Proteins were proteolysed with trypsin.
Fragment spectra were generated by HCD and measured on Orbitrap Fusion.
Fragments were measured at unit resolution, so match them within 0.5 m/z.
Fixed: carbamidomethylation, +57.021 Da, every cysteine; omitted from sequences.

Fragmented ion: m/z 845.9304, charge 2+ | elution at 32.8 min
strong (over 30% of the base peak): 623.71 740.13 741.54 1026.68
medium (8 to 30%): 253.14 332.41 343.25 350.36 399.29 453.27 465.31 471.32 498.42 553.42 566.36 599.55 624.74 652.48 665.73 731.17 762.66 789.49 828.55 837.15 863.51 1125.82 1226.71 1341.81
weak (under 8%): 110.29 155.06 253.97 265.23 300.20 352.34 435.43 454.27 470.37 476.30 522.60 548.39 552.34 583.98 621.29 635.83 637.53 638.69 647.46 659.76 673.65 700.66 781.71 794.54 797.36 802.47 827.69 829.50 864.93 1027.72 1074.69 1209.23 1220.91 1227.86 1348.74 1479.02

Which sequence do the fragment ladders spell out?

The uncharged mass of the precursor at m/z 845.9304 (2+) is 1689.846 Da.

For the y series, read from the C-terminus and start from water plus a proton (19.018):
y? 343.25: +324.23 = a gap, left open
y? 471.32: +128.07 = K/Q
y? 599.55: +128.23 = K/Q
y? 762.66: +163.11 = Y
y? 863.51: +100.85 = T
y? 1026.68: +163.17 = Y
y? 1125.82: +99.14 = V
y? 1226.71: +100.89 = T
y? 1341.81: +115.10 = D
y? 1479.02: +137.21 = H
Between the last y ion and the whole peptide (MH+): 211.83 = a gap, perhaps D + P, or L/I + V

Beginning at a proton (1.007), read the b ions from the N-terminus:
b? 350.36: +349.35 = a gap, perhaps W + Y
b? 465.31: +114.95 = D
b? 566.36: +101.05 = T
b? 665.73: +99.37 = V
b? 828.55: +162.82 = Y
b? 1220.91: +392.36 = a gap, left open
b? 1348.74: +127.83 = K/Q
Delta mass, final b ion to full peptide (MH+ minus water): 324.10 = a gap, left open

Result: {211.83}HDTVYTY(K/Q)(K/Q){324.23}, incomplete where a mass is shown.

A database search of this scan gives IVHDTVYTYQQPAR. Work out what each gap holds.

211.83: IV, 212.152 by calculation
324.23: PAR, 324.191 by calculation
Total: 1689.847 Da calculated, 1689.846 Da from the precursor.

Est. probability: 99%
Peak identities:
343.25	y3
471.32	y4
599.55	y5
762.66	y6
863.51	y7
1026.68	y8
1125.82	y9
1226.71	y10
1341.81	y11
1479.02	y12
740.13	y12^2+
789.49	y13^2+
350.36	b3
465.31	b4
566.36	b5
665.73	b6
828.55	b7
1220.91	b10
1348.74	b11
453.27	y4-18
731.17	y12-18^2+
332.41	b3-18
548.39	b5-18
647.46	b6-18
1074.69	b9-18
637.53	a6
837.15	parent-18^2+
110.29	immonium H
829.50	b7 isotope
1027.72	y8 isotope
1227.86	y10 isotope